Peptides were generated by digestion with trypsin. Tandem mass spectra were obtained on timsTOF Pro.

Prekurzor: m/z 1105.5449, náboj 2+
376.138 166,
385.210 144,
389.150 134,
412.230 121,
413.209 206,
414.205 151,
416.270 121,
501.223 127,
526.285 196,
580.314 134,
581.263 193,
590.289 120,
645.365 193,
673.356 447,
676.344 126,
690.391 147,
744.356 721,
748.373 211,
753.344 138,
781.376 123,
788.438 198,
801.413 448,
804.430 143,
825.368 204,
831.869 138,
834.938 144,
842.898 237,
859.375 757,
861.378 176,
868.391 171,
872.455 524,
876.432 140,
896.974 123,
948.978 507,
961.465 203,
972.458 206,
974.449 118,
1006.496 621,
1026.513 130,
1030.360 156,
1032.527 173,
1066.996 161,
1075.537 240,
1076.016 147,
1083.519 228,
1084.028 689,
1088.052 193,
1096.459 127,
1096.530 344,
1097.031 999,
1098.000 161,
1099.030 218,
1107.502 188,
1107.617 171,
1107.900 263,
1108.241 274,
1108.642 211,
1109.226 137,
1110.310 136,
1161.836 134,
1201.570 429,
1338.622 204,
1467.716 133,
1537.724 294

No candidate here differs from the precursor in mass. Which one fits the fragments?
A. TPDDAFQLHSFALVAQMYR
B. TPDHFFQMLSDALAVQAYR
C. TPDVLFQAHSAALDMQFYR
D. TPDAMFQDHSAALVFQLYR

C

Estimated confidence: 95%
Fragment annotation: 744.36 y5, 859.38 y6, 972.46 y7, 1201.57 y10, 1338.62 y11, 1537.72 y13, 842.90 y14^2, 948.98 y16^2, 1006.50 y17^2, 413.21 b4, 526.29 b5, 673.36 b6, 801.41 b7, 872.46 b8, 1096.53 b10, 676.34 b13^2, 385.21 a4, 645.37 a6, 1097.03 prec-NH3^2